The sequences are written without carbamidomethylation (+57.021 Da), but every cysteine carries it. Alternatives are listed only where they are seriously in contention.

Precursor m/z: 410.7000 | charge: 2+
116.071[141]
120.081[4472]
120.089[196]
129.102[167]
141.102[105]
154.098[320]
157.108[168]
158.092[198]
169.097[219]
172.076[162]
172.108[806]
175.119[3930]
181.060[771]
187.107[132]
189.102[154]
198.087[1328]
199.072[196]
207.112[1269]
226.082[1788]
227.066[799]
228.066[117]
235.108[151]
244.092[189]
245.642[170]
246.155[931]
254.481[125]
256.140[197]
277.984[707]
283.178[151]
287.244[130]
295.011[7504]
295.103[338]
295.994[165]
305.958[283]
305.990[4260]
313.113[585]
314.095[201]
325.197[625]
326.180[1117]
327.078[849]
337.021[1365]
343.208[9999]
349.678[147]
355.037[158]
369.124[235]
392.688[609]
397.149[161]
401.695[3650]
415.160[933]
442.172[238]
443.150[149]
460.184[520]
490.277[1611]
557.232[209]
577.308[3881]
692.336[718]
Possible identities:
#1 QDSFPAR 0.99
Modifications: none | Molecular formula: C35H53N11O12 | Error: -2.5 ppm | Cleavages seen: 6 of 6 | Residues whose order the peaks leave open: none
Assigned peaks:
116.071[141] [none]
120.081[4472] [imm F]
120.089[196] [none]
129.102[167] [none]
141.102[105] [internal PA-CO]
154.098[320] [none]
157.108[168] [y1-H2O]
158.092[198] [y1-NH3]
169.097[219] [internal PA]
172.076[162] [none]
172.108[806] [none]
175.119[3930] [y1]
181.060[771] [none]
187.107[132] [none]
189.102[154] [none]
198.087[1328] [none]
199.072[196] [none]
207.112[1269] [internal SF-CO]
226.082[1788] [b2-H2O]
227.066[799] [b2-NH3]
228.066[117] [none]
235.108[151] [internal SF]
244.092[189] [b2]
245.642[170] [y4++]
246.155[931] [y2]
254.481[125] [none]
256.140[197] [none]
277.984[707] [none]
283.178[151] [none]
287.244[130] [none]
295.011[7504] [none]
295.103[338] [none]
295.994[165] [none]
305.958[283] [none]
305.990[4260] [none]
313.113[585] [b3-H2O]
314.095[201] [b3-NH3]
325.197[625] [y3-H2O]
326.180[1117] [y3-NH3]
327.078[849] [none]
337.021[1365] [none]
343.208[9999] [y3]
349.678[147] [none]
355.037[158] [none]
369.124[235] [none]
392.688[609] [none]
397.149[161] [none]
401.695[3650] [parent-H2O++]
415.160[933] [none]
442.172[238] [none]
443.150[149] [none]
460.184[520] [b4-H2O]
490.277[1611] [y4]
557.232[209] [b5-H2O]
577.308[3881] [y5]
692.336[718] [y6]

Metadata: The sample derives from Homo sapiens. Frag. method: HCD.